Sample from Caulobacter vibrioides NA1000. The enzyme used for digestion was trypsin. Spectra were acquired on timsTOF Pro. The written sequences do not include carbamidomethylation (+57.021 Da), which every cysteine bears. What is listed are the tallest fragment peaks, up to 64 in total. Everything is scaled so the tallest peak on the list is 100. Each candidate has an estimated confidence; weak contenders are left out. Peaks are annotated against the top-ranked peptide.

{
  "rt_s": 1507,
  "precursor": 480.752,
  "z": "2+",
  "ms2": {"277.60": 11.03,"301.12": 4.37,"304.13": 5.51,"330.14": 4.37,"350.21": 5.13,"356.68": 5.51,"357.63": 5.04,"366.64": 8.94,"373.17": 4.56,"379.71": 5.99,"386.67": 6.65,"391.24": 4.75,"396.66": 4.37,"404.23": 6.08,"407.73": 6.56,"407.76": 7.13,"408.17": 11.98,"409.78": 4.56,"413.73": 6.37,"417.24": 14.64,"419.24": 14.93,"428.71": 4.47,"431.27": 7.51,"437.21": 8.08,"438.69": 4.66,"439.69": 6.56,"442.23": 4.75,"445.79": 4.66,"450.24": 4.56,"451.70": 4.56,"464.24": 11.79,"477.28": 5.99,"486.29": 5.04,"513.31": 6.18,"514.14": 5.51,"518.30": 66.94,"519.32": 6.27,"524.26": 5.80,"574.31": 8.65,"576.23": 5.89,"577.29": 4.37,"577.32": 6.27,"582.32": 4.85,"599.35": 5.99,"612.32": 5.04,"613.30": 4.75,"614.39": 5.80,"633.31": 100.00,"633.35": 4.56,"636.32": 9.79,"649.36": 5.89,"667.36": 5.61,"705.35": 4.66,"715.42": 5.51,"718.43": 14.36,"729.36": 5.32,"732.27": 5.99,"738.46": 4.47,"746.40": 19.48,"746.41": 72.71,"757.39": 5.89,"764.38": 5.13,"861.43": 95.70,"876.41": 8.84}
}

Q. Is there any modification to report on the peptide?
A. No, nothing to report.

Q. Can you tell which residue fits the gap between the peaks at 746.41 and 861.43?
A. Delta = 115.02; match: aspartate (D) (residue mass 115.03).

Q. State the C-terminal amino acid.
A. E (glutamate).

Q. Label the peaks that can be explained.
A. 417.24 = y3 +IRE; 518.30 = y4 +T; 633.31 = y5 +D; 746.41 = y6 +I; 861.43 = y7 +D

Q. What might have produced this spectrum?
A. VDIDTIRE
Confidence: almost certain, 99%
Alternatives: -

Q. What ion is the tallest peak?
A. m/z 633.31 is y5: the last 5 residues (DTIRE), charge 1+.